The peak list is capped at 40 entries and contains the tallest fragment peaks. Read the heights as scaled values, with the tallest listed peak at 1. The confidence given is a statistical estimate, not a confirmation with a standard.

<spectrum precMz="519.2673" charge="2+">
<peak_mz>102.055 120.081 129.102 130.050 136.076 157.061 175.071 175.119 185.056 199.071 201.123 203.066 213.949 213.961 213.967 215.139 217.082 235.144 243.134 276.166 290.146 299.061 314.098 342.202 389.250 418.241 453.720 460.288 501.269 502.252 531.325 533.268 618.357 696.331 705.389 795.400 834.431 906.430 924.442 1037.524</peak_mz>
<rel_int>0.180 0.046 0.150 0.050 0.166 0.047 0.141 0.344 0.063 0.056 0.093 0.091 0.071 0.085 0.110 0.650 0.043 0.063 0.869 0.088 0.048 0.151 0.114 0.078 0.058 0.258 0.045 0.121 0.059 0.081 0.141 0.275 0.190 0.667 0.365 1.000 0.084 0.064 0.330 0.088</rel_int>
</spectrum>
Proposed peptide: IEVYDKDR, probability 0.99
Molecular formula: C45H72N12O16; Error: +1.1 ppm; Intensity explained: 66%; Observed mass: 1036.520 Da; Order taken from the database: none
Peak labels: 102.055 -> immonium E, 136.076 -> immonium Y, 175.119 -> y1, 215.139 -> a2, 243.134 -> b2, 290.146 -> y2, 342.202 -> b3, 418.241 -> y3, 453.720 -> y7-H2O^2+, 533.268 -> y4, 696.331 -> y5, 795.400 -> y6, 906.430 -> y7-H2O, 924.442 -> y7, 1037.524 -> precursor

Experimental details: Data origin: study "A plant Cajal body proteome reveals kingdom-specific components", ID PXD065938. Sample origin: Nicotiana benthamiana. Proteins were cut into peptides with trypsin. The peak lists were processed by MaxQuant, which moves fragments of known charge to their 1+ m/z.